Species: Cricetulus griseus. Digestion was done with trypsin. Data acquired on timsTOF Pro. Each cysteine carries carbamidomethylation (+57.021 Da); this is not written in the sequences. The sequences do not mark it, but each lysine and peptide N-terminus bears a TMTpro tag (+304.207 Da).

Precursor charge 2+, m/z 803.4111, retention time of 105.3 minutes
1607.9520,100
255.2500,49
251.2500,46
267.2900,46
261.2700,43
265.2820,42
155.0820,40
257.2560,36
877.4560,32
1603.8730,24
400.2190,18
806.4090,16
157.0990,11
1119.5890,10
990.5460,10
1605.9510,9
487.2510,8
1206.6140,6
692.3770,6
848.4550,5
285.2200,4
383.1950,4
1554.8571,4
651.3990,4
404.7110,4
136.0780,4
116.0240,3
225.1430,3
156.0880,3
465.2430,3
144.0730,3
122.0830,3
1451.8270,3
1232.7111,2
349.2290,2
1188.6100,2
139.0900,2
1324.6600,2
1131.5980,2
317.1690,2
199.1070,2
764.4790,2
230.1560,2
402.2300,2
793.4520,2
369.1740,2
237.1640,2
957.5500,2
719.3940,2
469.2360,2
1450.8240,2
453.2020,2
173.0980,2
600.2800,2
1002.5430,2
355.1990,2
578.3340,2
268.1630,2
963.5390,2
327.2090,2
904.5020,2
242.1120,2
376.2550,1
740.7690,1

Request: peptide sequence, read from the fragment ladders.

The precursor is at m/z 803.4111, its charge is 2+, and its neutral mass is 1604.808 Da.

Series: b; read from: N-terminus; start: a proton (1.007):
b1 465.2430: +464.2357 = C(+57.02) with the terminal +304.21
b2 578.3340: +113.0910 = L/I
b3 692.3770: +114.0430 = N
b4 806.4090: +114.0320 = N
b5 877.4560: +71.0470 = A
b6 990.5460: +113.0900 = L/I
b7 1119.5890: +129.0430 = E
b8 1206.6140: +87.0250 = S
Delta (MH+ - H2O - last b): 381.19 = an open gap

Partial sequence: CLNNALES[381.19]. L = Leu or Ile.

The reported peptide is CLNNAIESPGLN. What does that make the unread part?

The gap of 381.19 is PGLN, calculated 381.201.
Total: 1604.815 Da calculated, 1604.808 Da from the precursor.

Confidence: 0.99
Matched peaks: y4-NH3+ (383.1950); y4+ (400.2190); b1+ (465.2430); y5-H2O+ (469.2360); y5+ (487.2510); b2+ (578.3340); b3+ (692.3770); b4+ (806.4090); b5+ (877.4560); b6+ (990.5460); b7+ (1119.5890); b8-H2O+ (1188.6100); b8+ (1206.6140)